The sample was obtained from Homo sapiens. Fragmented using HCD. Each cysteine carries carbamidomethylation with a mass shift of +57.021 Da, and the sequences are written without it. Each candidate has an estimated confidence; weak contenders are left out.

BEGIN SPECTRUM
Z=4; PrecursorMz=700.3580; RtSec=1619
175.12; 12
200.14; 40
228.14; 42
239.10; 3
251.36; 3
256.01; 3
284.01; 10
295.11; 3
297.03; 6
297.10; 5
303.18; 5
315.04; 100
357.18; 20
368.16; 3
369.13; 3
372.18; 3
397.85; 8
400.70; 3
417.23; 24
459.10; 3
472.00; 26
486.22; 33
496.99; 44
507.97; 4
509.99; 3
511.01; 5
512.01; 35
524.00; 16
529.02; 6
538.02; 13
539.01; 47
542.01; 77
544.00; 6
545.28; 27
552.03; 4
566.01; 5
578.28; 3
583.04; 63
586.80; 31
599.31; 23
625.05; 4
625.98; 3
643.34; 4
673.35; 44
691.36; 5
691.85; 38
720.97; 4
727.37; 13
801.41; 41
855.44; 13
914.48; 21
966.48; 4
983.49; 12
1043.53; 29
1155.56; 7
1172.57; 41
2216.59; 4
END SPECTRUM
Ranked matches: {"SEVISQHLVSYRNIEELQQQNQR": "strong, 90%"}
Mods: none
Precursor mass error: -2.8 ppm
Cleavages seen: 10 of 22
Residues whose order the peaks leave open: S1-N13
Ions assigned: 175.12 y_1, 303.18 y_2, 357.18 int NIE, 372.18 int IEE, 417.23 y_3, 486.22 int NIEE, 545.28 y_4, 578.28 y_9-NH3^2, 586.80 y_9^2, 643.34 y_10^2, 673.35 y_5, 691.36 y_11-H2O^2, 691.85 y_11-NH3^2, 801.41 y_6, 914.48 y_7, 1043.53 y_8, 1155.56 y_9-NH3, 1172.57 y_9